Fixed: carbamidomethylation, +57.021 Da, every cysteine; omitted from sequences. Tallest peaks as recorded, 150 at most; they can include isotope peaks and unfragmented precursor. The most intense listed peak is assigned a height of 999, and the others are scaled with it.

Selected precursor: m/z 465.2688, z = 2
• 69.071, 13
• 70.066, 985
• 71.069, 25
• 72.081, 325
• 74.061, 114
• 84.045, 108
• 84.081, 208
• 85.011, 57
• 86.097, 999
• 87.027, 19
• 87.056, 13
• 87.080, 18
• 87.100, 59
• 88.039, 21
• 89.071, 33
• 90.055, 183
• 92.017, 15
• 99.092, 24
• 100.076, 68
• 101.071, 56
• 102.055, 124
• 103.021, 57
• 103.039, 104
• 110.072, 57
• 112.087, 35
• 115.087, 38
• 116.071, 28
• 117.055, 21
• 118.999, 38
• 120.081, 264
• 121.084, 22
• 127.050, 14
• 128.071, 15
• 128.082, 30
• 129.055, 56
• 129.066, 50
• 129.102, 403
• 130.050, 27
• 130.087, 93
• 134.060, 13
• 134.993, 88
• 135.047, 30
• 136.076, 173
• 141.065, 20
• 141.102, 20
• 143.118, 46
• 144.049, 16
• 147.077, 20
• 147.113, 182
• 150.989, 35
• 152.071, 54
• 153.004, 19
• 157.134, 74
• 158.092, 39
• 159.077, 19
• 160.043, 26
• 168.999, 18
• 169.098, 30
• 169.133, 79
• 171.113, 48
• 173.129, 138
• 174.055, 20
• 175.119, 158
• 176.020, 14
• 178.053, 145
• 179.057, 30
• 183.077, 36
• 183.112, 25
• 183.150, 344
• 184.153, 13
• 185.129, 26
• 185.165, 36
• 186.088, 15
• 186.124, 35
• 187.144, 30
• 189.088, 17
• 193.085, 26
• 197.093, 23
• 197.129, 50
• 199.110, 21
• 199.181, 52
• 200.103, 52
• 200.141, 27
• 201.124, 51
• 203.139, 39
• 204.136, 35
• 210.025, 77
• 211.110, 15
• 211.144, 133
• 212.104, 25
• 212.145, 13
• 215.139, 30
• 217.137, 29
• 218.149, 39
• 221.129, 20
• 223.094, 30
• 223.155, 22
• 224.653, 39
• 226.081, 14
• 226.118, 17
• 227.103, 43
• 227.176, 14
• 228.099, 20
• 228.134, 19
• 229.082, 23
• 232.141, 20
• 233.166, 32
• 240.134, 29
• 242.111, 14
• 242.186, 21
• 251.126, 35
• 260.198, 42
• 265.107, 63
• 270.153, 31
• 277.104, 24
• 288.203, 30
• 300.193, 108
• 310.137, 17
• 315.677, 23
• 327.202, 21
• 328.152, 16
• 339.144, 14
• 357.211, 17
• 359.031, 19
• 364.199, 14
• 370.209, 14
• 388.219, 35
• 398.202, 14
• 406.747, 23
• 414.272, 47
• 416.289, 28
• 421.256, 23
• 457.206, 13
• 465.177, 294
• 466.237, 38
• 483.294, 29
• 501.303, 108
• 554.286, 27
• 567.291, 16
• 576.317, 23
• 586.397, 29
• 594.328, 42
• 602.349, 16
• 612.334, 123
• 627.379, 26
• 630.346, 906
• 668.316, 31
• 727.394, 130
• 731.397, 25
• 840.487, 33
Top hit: KGTTLEPIA
P(correct): 0.99
Mods: none
Monoisotopic mass: 928.5229 Da
Error: +0.1 ppm
Explained intensity: 42%
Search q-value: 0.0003
From protein: Eukaryotic translation initiation factor 2 subunit gamma (GCD11, P32481)
Order not fixed by the main ion series: K1-G2
Identified fragments: immonium P 70.07, immonium P isotope 71.07, immonium T 74.06, immonium E-H2O 84.05, immonium K-NH3 84.08, immonium L/I 86.10, y1 90.06, immonium E 102.06, b2-NH3 169.10, y2-H2O 185.13, b2 186.12, y2 203.14, y3 300.19, b6 2+ 315.68, b7 2+ 364.20, b4-H2O 370.21, b4 388.22, b5-H2O 483.29, b5 501.30, a6 602.35, b6-H2O 612.33, b6 630.35, b7 727.39, b8 840.49

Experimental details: Species listed for the study: Chlamydomonas reinhardtii and Saccharomyces cerevisiae. Yeast grown in full glucose medium, glass-bead lysis, GFP-Trap pull-down, on-bead trypsin digest, C18 stage tips; 30 cm C18 column, 90 min gradient, Q Exactive HF, data-dependent top15 HCD. Experimental condition: material: cell lysate; medium: full medium with 2% glucose; extract: GFP-Trap co-immunoprecipitation, on-bead tryptic digest. The enzyme used for digestion was trypsin. Instrument | Q Exactive HF. Fragment m/z values are singly charged equivalents where a charge could be assigned, and as recorded otherwise.